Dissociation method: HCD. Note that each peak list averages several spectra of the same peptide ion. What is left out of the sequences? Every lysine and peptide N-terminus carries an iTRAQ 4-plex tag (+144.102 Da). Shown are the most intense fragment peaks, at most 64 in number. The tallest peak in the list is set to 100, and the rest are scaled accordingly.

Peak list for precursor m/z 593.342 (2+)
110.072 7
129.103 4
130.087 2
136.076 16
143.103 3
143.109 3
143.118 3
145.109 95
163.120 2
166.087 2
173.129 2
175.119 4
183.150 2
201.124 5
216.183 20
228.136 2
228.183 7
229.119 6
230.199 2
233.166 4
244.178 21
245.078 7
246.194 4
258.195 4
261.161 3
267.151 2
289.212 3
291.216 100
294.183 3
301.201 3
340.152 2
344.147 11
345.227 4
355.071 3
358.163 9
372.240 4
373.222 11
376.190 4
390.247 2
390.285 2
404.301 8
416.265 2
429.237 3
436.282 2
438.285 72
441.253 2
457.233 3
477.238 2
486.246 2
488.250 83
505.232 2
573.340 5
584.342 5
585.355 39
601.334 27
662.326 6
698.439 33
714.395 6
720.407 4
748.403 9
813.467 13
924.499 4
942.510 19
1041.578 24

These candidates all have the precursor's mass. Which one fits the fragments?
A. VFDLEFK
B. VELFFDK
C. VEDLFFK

Select C (VEDLFFK). The matched b and y ions number 5 for A, 5 for B and 11 for C.

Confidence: 99%
Identified fragments:
145.109  intact tag
201.124  int. DL-CO
216.183  a1
229.119  int. DL
233.166  int. LF-CO
244.178  b1
245.078  int. ED
261.161  int. LF
291.216  y1
340.152  int. EDL-H2O
345.227  a2
358.163  int. EDL
373.222  b2
376.190  int. DLF
438.285  y2
488.250  b3
505.232  int. EDLF
573.340  a4
584.342  p-H2O++
585.355  y3
601.334  b4
698.439  y4
720.407  a5
748.403  b5
813.467  y5
924.499  y6-H2O
942.510  y6